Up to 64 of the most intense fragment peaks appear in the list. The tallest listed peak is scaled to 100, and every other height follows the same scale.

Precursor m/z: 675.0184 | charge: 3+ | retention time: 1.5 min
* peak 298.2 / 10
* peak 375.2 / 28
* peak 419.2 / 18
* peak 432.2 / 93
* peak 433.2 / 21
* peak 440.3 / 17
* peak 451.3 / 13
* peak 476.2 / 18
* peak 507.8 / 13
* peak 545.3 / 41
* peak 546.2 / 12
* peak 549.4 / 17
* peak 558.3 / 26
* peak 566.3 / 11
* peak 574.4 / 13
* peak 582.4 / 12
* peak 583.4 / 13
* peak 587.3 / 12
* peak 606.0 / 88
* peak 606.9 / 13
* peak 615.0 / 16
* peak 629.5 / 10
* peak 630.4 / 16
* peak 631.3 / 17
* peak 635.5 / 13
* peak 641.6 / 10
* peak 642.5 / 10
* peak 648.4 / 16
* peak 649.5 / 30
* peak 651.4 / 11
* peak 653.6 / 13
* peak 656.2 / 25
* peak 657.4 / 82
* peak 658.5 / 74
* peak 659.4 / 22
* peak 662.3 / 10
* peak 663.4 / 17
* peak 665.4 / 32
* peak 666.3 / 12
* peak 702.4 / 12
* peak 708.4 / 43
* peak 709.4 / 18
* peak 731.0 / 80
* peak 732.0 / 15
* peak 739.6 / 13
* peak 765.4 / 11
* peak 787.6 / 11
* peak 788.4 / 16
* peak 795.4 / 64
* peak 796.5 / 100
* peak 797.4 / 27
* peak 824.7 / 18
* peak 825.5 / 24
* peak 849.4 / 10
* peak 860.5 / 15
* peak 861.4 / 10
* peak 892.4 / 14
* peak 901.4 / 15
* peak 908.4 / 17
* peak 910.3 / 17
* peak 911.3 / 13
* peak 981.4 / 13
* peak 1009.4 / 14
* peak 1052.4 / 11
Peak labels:
mz,ion
375.2,y3+
432.2,y4+
545.3,y5+
708.4,y6+
795.4,y7+
908.4,y8+
476.2,b4+
788.4,b8+
901.4,b9+
451.3,b9++
507.8,b10++
558.3,b11++
615.0,b12++
796.5,b15++
860.5,b17++
549.4,b11-H2O++
606.0,b12-H2O++
649.5,b13-H2O++
731.0,b14-H2O++
787.6,b15-H2O++
433.2,y4+ isotope
546.2,y5+ isotope
709.4,y6+ isotope
Shortlist:
#1 TM[Oxidation]LNPGSALLTLSYLGAER: 99%
Theoretical neutral mass: 2022.0456 Da; Explained intensity: 52%; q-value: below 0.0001; Residues whose order the peaks leave open: T1-N4, P5-A8, E18-R19

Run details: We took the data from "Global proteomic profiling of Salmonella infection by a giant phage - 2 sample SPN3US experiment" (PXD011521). The proteins underwent trypsin digestion. Measurements were performed with LTQ Orbitrap Velos as the instrument. Fragment tolerance: 0.5 m/z.